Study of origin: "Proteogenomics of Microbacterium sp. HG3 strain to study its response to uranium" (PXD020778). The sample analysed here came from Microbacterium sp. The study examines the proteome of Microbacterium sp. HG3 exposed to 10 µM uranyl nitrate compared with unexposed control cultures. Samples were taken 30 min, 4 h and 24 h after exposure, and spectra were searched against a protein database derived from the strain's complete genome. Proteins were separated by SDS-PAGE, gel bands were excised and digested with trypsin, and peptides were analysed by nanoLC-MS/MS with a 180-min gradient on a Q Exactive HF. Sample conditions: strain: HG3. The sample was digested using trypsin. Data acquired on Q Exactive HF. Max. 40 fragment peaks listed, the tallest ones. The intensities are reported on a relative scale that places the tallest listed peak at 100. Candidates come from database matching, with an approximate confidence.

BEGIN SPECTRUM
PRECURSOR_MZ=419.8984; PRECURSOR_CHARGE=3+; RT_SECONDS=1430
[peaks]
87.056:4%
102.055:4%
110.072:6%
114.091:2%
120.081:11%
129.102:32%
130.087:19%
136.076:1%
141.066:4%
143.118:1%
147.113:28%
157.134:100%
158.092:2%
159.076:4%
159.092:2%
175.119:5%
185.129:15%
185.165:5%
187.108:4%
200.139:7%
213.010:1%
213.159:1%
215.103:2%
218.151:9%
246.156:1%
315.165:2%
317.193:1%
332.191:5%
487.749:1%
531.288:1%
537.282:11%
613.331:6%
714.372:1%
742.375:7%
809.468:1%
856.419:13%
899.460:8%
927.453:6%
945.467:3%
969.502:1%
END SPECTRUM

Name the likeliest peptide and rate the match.
#1 AIVDRLEENAK | 0.99

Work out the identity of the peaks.
m/z 87.056: immonium N
m/z 102.055: immonium E
m/z 129.102: y1-H2O
m/z 130.087: y1-NH3
m/z 147.113: y1
m/z 157.134: a2
m/z 185.129: b2
m/z 185.165: internal IV-CO
m/z 187.108: internal VD-CO
m/z 200.139: y2-H2O
m/z 213.159: internal IV
m/z 215.103: internal VD
m/z 218.151: y2
m/z 315.165: y3-NH3
m/z 332.191: y3
m/z 487.749: y8++
m/z 537.282: y9++

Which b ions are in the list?
b2.

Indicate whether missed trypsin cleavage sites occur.
The peptide has 1, after R5.